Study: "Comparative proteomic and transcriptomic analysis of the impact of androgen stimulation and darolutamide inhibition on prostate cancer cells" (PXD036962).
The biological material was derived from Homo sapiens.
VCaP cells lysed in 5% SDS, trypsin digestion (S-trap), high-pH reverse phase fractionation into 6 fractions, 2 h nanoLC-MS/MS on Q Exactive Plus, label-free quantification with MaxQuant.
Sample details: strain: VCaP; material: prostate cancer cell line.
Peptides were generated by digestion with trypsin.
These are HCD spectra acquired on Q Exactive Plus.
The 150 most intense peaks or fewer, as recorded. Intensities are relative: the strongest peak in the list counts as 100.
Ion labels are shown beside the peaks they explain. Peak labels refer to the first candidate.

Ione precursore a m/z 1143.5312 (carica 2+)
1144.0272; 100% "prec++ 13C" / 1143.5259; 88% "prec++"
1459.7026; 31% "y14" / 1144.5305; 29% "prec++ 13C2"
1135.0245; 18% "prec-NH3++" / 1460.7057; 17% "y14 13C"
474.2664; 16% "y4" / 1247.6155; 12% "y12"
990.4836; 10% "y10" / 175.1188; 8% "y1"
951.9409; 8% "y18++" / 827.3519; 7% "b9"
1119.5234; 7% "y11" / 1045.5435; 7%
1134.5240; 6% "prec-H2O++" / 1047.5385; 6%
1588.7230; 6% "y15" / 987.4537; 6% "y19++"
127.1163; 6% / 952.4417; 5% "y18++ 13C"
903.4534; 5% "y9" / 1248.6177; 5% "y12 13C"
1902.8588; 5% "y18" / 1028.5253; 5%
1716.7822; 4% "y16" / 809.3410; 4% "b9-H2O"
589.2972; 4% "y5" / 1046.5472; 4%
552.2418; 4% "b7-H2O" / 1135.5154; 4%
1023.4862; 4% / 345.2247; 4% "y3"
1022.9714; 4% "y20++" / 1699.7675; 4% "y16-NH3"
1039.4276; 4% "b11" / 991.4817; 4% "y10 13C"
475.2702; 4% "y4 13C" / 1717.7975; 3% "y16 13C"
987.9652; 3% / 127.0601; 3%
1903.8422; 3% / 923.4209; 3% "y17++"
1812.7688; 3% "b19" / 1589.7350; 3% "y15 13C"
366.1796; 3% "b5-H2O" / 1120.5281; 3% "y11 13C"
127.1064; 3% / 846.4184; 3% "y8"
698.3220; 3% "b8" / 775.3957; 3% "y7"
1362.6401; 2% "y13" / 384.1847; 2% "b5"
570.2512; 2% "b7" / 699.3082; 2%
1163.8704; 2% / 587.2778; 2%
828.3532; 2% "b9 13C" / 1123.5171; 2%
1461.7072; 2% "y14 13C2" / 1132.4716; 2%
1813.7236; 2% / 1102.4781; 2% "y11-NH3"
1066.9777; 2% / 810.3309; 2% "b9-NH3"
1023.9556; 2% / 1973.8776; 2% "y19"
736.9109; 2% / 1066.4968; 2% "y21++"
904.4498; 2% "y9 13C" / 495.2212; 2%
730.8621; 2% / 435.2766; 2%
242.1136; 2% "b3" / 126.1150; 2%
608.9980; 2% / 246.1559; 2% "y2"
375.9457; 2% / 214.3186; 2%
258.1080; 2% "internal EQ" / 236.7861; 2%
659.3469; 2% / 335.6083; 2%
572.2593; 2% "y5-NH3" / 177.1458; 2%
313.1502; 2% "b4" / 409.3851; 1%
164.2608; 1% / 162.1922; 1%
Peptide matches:
1) GPSAAGEQEPDKESGASVDEVAR: 0.99
Theoretical neutral mass: 2285.0408 Da | Explained intensity: 84% | Bonds covered: 20 of 22 | Species: Homo sapiens | Residues the ladder does not order: G1-P2, S17-V18